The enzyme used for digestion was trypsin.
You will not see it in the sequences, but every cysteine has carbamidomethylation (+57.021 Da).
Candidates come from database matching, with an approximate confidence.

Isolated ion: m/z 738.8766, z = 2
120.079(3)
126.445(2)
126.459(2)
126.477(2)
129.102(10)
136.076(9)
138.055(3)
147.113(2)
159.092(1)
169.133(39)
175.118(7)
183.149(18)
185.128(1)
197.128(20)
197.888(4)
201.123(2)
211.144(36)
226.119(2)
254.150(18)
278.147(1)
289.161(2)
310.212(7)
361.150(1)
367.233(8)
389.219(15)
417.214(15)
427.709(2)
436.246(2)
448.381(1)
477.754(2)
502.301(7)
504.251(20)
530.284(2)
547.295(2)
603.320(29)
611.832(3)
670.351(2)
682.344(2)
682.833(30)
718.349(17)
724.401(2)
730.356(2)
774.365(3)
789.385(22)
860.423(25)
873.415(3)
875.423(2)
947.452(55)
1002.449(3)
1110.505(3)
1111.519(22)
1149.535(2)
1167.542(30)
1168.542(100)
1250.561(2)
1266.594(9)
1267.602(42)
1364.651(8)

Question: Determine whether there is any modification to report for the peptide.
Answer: No, none.

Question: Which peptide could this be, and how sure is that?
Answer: IPVGYSAADVSQNR [confident]

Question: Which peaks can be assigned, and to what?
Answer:
  947.452 y9
  169.133 int(PV-CO)
  211.144 b2
  1167.542 y11
  603.320 y5
  860.423 y8
  789.385 y7
  197.128 int(PV)
  504.251 y4
  254.150 int(PVG)
  183.149 a2
  718.349 y6
  417.214 y3
  136.076 imm(Y)
  1266.594 y12
  367.233 b4
  310.212 b3
  175.118 y1
  1110.505 y10
  1149.535 y11-H2O
  289.161 y2
  730.356 prec-NH3 2+
  670.351 b7-H2O